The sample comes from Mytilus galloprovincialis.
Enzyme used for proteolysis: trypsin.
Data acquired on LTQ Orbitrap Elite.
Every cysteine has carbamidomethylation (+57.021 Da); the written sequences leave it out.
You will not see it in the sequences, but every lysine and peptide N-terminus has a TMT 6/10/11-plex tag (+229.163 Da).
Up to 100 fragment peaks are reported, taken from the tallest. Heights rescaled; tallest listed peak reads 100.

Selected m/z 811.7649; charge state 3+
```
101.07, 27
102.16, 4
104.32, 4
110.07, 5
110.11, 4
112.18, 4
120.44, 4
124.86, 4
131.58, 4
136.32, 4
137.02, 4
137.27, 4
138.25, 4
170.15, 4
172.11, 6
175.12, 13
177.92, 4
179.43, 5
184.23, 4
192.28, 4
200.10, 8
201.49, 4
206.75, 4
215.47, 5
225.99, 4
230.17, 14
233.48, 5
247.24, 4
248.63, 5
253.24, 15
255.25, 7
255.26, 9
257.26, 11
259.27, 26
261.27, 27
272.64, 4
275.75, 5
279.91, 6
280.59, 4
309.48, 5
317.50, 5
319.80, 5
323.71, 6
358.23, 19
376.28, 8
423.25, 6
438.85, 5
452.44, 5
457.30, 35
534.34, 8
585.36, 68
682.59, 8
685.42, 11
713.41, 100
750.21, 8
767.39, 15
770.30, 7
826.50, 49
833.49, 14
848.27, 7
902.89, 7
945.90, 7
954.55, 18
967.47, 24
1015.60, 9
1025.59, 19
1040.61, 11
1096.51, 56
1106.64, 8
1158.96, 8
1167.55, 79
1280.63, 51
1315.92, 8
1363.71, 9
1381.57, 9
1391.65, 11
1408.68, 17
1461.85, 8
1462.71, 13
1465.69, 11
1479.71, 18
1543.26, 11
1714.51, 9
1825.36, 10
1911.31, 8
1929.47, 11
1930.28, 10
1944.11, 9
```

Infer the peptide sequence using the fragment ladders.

Precursor record: m/z 811.7649 | charge 3+ | neutral mass 2432.273 Da.

y series | from C-terminus | start H2O + H+ (19.018):
y1 175.12: +156.10 = R
y 767.39: +592.27 = a stretch that the mass alone does not identify
y 967.47: +200.08 = a mass that would fit A + E
y 1096.51: +129.04 = E
y 1167.55: +71.04 = A
y 1280.63: +113.08 = L/I
y 1408.68: +128.05 = Q
Delta (MH+ - last y): 1024.60 = a stretch that the mass alone does not identify

The b-ion series, read from the N-terminus, with a start of 1.007 (one proton):
b1 358.23: +357.22 = Q with the terminal +229.16
b2 457.30: +99.07 = V
b3 585.36: +128.06 = Q
b4 713.41: +128.05 = Q
b5 826.50: +113.09 = L/I
b6 954.55: +128.05 = Q
b7 1025.59: +71.04 = A

What the steps support is QVQQLQAQLAE[gap 200.08][gap 592.27]R; they leave the rest open. Any L could be I.

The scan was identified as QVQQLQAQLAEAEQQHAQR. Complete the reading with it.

Gap 200.08 -> AE (200.080)
Gap 592.27 -> QQHAQ (592.272)
The whole peptide comes to 2432.272 Da, against 2432.273 measured.

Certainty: 99%
Explained peaks: imm(Q) 101.07, imm(H) 110.07, int. QA-CO 172.11, y1 175.12, int. QA 200.10, cleaved tag 230.17, b1 358.23, b2 457.30, b3 585.36, a4 685.42, b4 713.41, y6 767.39, b5 826.50, b6 954.55, y8 967.47, b7 1025.59, y9 1096.51, y10 1167.55, y11 1280.63, y12-NH3 1391.65, y12 1408.68, y13-NH3 1462.71